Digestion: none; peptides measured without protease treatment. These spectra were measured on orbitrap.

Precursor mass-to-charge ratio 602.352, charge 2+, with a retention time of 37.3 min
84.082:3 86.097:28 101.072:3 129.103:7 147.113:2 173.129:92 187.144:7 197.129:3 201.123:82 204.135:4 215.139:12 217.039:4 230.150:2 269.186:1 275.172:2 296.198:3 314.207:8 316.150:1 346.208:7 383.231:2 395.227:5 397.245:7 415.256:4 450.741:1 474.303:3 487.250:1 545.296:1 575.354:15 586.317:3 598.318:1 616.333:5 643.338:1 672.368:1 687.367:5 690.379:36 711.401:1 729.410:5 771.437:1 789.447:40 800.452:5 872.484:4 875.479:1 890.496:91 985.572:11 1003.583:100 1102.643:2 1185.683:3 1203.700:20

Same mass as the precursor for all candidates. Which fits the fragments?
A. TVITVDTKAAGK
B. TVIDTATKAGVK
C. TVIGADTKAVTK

A, sequence TVITVDTKAAGK. b and y ions matched in the spectrum: 15 for A, 6 for B and 6 for C.

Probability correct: 0.99
Peak identities: 84.082 is imm. K-NH3; 86.097 is imm. L/I; 129.103 is y1-H2O; 147.113 is y1; 173.129 is a2; 187.144 is int(IT-CO); 197.129 is int(IT-H2O); 201.123 is b2; 204.135 is y2; 215.139 is int(IT); 230.150 is int(TK); 275.172 is y3; 296.198 is b3-H2O; 314.207 is b3; 316.150 is int(TVD); 346.208 is y4; 395.227 is y8++; 397.245 is b4-H2O; 415.256 is b4; 474.303 is y5; 575.354 is y6; 672.368 is y7-H2O; 690.379 is y7; 771.437 is y8-H2O; 789.447 is y8; 872.484 is y9-H2O; 890.496 is y9; 985.572 is y10-H2O; 1003.583 is y10; 1102.643 is y11; 1203.700 is precursor